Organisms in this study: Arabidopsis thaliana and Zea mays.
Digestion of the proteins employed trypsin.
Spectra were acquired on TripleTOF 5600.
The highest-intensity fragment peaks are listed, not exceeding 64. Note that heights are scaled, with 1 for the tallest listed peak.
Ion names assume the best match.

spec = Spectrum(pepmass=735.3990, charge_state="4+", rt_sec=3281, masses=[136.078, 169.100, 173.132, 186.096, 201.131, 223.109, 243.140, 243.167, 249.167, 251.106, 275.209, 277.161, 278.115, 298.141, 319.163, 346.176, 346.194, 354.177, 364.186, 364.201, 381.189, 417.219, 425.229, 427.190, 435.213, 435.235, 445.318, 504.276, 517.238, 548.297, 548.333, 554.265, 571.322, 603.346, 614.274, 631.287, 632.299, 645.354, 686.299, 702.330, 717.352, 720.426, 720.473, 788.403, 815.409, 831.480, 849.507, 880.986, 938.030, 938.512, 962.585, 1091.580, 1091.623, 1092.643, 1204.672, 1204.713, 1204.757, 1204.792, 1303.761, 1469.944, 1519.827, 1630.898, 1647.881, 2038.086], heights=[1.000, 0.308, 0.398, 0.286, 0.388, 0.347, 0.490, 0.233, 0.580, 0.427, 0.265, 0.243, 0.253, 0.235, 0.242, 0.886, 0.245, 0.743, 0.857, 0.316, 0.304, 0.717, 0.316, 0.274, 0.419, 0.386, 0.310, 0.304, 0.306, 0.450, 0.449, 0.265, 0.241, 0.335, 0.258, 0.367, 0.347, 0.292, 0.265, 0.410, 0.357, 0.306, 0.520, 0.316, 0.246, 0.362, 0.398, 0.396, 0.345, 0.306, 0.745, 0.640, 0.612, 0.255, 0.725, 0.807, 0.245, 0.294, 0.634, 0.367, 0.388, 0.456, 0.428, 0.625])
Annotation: 136.078 [Imm-Y]; 169.100 [int. AP]; 173.132 [a2]; 201.131 [b2]; 223.109 [int. SY-CO]; 251.106 [int. SY]; 275.209 [y2]; 278.115 [int. YN]; 346.176 [b3-H2O]; 354.177 [int. PAGQ]; 364.186 [b3]; 425.229 [y7++]; 445.318 [y4]; 517.238 [int. PAGQY]; 548.297 [b5]; 631.287 [int. PAGQYN]; 645.354 [b6]; 720.426 [y6]; 831.480 [y7-H2O]; 849.507 [y7]; 880.986 [y15++]; 938.030 [y16++]; 962.585 [y8]; 1091.623 [y9]; 1092.643 [y9 isotope]; 1204.713 [y10]; 1303.761 [y11]; 1519.827 [y13]; 1630.898 [y14-NH3]; 1647.881 [y14]; 2038.086 [y17]
Sequence: ISYIAPAGQYNLQDTVLELEFQGIKK 0.99
Modifications: none | Elemental formula: C135H212N32O41 | Calculated mass: 2937.5488 Da | Precursor error: +6.2 ppm | Observed mass: 2937.567 Da | Order taken from the database: I1-S2, I4-A5, A7-Q9, D14-T15, F21-Q22, G23-I24